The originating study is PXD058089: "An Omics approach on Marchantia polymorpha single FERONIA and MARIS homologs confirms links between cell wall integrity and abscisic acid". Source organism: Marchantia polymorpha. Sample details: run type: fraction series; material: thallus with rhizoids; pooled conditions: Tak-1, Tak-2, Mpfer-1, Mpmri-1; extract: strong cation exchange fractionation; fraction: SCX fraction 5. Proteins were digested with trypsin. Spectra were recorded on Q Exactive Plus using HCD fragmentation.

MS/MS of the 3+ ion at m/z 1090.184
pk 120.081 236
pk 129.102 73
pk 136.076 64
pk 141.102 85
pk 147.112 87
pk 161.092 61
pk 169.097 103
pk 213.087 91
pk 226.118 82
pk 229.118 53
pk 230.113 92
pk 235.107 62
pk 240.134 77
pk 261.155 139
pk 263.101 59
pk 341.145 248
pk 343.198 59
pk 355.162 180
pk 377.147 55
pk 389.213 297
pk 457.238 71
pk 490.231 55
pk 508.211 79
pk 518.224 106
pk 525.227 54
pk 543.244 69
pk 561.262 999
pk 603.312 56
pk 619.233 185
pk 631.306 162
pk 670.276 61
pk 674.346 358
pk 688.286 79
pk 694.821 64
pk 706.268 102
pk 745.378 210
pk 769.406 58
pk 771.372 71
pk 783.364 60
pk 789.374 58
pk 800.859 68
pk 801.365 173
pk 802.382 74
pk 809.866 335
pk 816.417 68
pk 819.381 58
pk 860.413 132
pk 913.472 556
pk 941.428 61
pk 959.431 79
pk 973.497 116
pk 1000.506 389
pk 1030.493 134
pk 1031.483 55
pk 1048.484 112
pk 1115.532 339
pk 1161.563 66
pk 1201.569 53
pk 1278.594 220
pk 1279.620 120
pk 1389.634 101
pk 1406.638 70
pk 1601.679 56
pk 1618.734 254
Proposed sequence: STPAGEYLSAALLDFNPDQYDSPAAIGDGANK, 99%
PTMs: none
Chemical formula: C143H214N36O52
Calculated mass: 3267.5208 Da
Order not fixed by the main ion series: S1-E6, Y7-L8, S9-A11, L13-N16, P17-D18, G27-D28, G29-A30
Labelled peaks: {"y1": 147.112, "y2": 261.155, "y4": 389.213, "y6": 561.262, "y7": 674.346, "y8": 745.378, "y9": 816.417, "y10": 913.472, "y10 2+": 457.238, "y11": 1000.506, "y12": 1115.532, "y13": 1278.594, "y14": 1406.638, "y16": 1618.734, "y16 2+": 809.866, "b6": 543.244, "b8": 819.381, "b11": 1048.484, "b12": 1161.563, "y1-H2O": 129.102, "y14-NH3": 1389.634, "y14-H2O 2+": 694.821, "y16-NH3": 1601.679, "y16-H2O 2+": 800.859, "b6-H2O": 525.227, "b7-H2O": 688.286, "b8-H2O": 801.365, "b10-H2O": 959.431, "b11-H2O": 1030.493, "a2": 161.092, "internal-PA-CO": 141.102, "internal-PA": 169.097, "internal-PD": 213.087, "internal-PAG": 226.118, "internal-LD": 229.118, "internal-SAA": 230.113, "internal-DF-CO": 235.107, "internal-PAA": 240.134, "internal-DF": 263.101, "internal-PDQ": 341.145, "internal-LSAA": 343.198, "internal-PAGE": 355.162, "internal-DFN": 377.147, "internal-LDFN": 490.231, "internal-PAGEY": 518.224, "internal-PDQYD": 619.233, "internal-PAGEYL": 631.306, "internal-PDQYDS": 706.268, "imm(F)": 120.081, "imm(Y)": 136.076}